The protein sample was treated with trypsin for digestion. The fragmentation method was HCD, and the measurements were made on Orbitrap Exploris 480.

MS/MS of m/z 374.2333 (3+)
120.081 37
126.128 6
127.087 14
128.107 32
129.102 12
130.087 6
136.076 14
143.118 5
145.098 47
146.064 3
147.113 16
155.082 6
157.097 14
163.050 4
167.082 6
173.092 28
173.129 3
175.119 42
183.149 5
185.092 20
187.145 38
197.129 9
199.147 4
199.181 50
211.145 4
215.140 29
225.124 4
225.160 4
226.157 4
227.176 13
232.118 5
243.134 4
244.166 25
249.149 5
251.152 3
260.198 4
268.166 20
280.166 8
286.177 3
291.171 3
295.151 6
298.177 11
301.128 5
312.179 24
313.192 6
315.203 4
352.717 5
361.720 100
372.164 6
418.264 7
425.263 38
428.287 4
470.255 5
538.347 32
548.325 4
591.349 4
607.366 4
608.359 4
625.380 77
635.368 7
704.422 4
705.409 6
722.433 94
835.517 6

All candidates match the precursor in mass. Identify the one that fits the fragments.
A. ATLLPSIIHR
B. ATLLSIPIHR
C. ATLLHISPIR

A. Number of matched b and y ions: 12 for A, 9 for B and 7 for C.

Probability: 0.99
Matched peaks: 361.720 [y6++] | 722.433 [y6] | 625.380 [y5] | 199.181 [LL-CO internal] | 145.098 [a2] | 175.119 [y1] | 425.263 [y3] | 187.145 [TL-CO internal] | 538.347 [y4] | 215.140 [TL internal] | 173.092 [b2] | 312.179 [y2] | 185.092 [PS internal] | 268.166 [b3-H2O] | 157.097 [PS-CO internal] | 227.176 [LL internal] | 298.177 [LPS internal] | 197.129 [TL-H2O internal] | 280.166 [LPS-H2O internal] | 418.264 [y7++] | 155.082 [b2-H2O] | 295.151 [y2-NH3] | 167.082 [PS-H2O internal] | 835.517 [y7] | 313.192 [y5++] | 705.409 [y6-NH3] | 352.717 [y6-H2O++] | 183.149 [LP-CO internal] | 211.145 [LP internal] | 608.359 [y5-NH3] | 607.366 [y5-H2O] | 704.422 [y6-H2O] | 286.177 [b3] | 251.152 [IH internal]